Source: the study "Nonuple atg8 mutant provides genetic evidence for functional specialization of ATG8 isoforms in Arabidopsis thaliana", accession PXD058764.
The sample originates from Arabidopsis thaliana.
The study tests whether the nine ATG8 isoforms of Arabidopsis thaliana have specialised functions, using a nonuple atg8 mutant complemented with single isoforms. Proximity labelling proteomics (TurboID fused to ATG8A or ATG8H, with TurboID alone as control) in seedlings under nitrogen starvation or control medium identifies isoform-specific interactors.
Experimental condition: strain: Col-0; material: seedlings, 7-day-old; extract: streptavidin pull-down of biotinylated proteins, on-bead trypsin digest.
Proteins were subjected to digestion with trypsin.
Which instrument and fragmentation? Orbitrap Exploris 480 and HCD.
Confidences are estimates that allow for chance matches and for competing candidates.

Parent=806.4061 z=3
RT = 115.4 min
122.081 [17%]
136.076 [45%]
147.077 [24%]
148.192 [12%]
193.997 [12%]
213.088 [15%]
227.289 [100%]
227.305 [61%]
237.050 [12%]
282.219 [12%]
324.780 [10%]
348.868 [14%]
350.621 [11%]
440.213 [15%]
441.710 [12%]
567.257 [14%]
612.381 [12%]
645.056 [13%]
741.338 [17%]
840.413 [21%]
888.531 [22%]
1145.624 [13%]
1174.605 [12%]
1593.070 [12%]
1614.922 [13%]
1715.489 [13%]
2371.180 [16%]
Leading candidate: DPLNDSVVPDGYQEYLRPVLQ - good
Modified residues: none | Elemental formula: C108H165N27O36 | Backbone bonds with an ion: 8 of 20 | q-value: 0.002 | Protein's organism: Arabidopsis thaliana | Stretches of unproven order: D1-P2, L3-N4, D5-V7, P9-Y12, Q13-E14, Y15-L16, R17-L20
Peak identities: immonium Y 136.076 | y1 147.077 | y7 888.531 | b8 840.413 | b7 741.338 | b4 440.213 | b2 213.088 | y9 1145.624 | y5 612.381